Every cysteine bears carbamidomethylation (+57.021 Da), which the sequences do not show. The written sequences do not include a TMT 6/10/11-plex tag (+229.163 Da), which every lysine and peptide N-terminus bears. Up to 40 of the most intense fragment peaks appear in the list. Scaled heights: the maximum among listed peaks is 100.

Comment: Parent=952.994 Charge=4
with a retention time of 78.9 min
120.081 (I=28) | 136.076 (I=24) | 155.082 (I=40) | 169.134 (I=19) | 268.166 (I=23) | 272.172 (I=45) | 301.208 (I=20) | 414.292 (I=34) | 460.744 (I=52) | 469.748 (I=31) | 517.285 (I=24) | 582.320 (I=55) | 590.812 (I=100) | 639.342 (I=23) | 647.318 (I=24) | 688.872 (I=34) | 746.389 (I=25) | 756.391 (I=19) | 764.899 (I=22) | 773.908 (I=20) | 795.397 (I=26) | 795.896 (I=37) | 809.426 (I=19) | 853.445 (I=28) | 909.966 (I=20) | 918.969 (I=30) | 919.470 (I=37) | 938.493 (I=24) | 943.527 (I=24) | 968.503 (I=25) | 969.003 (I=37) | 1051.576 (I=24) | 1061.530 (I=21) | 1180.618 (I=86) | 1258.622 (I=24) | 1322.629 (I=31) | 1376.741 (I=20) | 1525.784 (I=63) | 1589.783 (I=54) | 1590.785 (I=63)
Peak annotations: 272.172 [y2], 647.318 [y5], 746.389 [y6], 1061.530 [y9], 1322.629 [y12], 1589.783 [y15], 795.397 [y15++], 582.320 [b3], 938.493 [b7], 469.748 [b7++], 1051.576 [b8], 1180.618 [b9], 590.812 [b9++], 639.342 [b10++], 1376.741 [b11], 688.872 [b11++], 919.470 [b16++], 969.003 [b17++], 1258.622 [y12-CH4SO], 1525.784 [y15-CH4SO], 460.744 [b7-H2O++], 517.285 [b8-H2O++], 773.908 [b13-H2O++], 809.426 [b14-H2O++], 155.082 [internal-PG], 268.166 [internal-GLP], 795.896 [y15++ isotope], 1590.785 [y15 isotope]
Peptide matches:
- NHTPTASIEPVSTASN[Deamidated]VIGLPGLSSSSEVVVM[Oxidation]EPR (0.50)
- NHTPTASIEPVSTASNVIGLPGLSSSSEVVVM[Oxidation]EPR isolated at M+1 (0.25)
Measured neutral mass: 3807.947 Da

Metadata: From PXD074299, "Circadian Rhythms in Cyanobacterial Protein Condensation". Sample: Synechococcus elongatus PCC 7942 = FACHB-805. Recorded for this sample: strain: PCC 7942; time: dawn; extract: insoluble pellet fraction. The proteins were cleaved with trypsin. Data were collected with HCD fragmentation on Orbitrap Fusion Lumos.